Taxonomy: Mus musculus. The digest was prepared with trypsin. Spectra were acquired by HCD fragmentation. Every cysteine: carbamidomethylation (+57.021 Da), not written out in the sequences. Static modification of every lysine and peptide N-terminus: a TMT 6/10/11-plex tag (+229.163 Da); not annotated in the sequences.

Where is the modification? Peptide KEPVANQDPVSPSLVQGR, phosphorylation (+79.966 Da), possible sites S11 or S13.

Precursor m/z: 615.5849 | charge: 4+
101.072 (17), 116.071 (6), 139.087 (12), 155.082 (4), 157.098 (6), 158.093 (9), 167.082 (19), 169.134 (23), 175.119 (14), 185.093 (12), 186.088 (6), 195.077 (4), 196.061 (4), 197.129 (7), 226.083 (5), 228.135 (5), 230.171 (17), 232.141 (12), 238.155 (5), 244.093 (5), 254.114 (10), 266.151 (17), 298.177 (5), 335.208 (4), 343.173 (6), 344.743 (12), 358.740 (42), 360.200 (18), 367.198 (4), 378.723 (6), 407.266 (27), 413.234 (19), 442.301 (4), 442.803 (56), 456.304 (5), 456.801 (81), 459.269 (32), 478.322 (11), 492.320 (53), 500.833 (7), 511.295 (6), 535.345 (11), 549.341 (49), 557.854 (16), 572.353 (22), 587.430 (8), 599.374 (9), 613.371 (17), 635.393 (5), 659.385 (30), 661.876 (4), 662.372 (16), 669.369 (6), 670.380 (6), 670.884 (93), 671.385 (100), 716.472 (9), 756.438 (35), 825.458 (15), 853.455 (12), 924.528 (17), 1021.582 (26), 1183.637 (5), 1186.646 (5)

The modification is placed on S11, which gives KEPVANQDPVS(ph)PSLVQGR. y7²⁺ at 378.723, y6 at 659.385 and y7 at 756.438 will fit S11 but will not fit S13.

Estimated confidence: very strong
Matched peaks: immonium Q = 101.072 | int. PS-CO = 157.098 | y1-NH3 = 158.093 | int. PS-H2O = 167.082 | int. PV-CO = 169.134 | y1 = 175.119 | int. PS = 185.093 | int. AN = 186.088 | int. PV = 197.129 | int. VQ = 228.135 | whole tag = 230.171 | y2 = 232.141 | int. QD = 244.093 | int. PSL = 298.177 | y3-NH3 = 343.173 | b2²⁺ = 358.740 | y3 = 360.200 | y7²⁺ = 378.723 | b3²⁺ = 407.266 | y8-H3PO4²⁺ = 413.234 | b4²⁺ = 456.801 | y4 = 459.269 | b5²⁺ = 492.320 | y10-H3PO4²⁺ = 511.295 | b6²⁺ = 549.341 | y5 = 572.353 | b1 = 587.430 | b7²⁺ = 613.371 | y6 = 659.385 | b8-H2O²⁺ = 661.876 | b8-NH3²⁺ = 662.372 | b8²⁺ = 670.884 | b8²⁺ isotope = 671.385 | b2 = 716.472 | y7 = 756.438 | y8-H3PO4 = 825.458 | y9-H3PO4 = 924.528 | y10-H3PO4 = 1021.582